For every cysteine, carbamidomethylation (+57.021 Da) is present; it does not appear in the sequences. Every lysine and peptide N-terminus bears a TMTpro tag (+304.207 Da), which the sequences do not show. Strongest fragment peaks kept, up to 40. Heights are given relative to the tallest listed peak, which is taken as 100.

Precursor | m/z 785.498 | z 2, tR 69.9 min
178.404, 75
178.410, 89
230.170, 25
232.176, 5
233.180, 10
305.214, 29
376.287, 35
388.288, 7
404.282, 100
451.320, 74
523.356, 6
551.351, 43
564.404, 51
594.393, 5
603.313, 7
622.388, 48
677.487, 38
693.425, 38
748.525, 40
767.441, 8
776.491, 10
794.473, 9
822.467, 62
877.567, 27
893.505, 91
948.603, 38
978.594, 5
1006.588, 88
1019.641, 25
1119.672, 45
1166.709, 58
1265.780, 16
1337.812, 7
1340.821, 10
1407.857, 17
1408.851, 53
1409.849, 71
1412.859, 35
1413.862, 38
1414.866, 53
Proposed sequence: VFAAEALLK
Estimated confidence: confident, 99%
Other possibilities: none in contention
Molecular formula: C62[13C]14H126N12[15N]4O18
Share of listed intensity explained: 65%
Bond coverage: 8 of 8
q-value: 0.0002
From protein: Chromobox protein homolog 8 (CBX8, Q9HC52)
Neutral mass: 1568.981 Da
Marked peaks:
mz,ion
305.214,intact tag
376.287,a1
404.282,b1
451.320,y1
523.356,a2
551.351,b2
564.404,y2
594.393,a3
622.388,b3
677.487,y3
693.425,b4
748.525,y4
776.491,precursor-H2O++
794.473,a5
822.467,b5
877.567,y5
893.505,b6
948.603,y6
978.594,a7
1006.588,b7
1019.641,y7
1119.672,b8
1166.709,y8

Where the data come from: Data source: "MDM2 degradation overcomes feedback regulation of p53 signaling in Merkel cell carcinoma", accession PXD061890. The sample was obtained from Homo sapiens. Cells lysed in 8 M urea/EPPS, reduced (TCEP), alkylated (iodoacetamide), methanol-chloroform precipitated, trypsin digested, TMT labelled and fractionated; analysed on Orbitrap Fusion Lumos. Cleavage enzyme: trypsin. The fragmentation method was HCD, and the measurements were made on Orbitrap Fusion Lumos.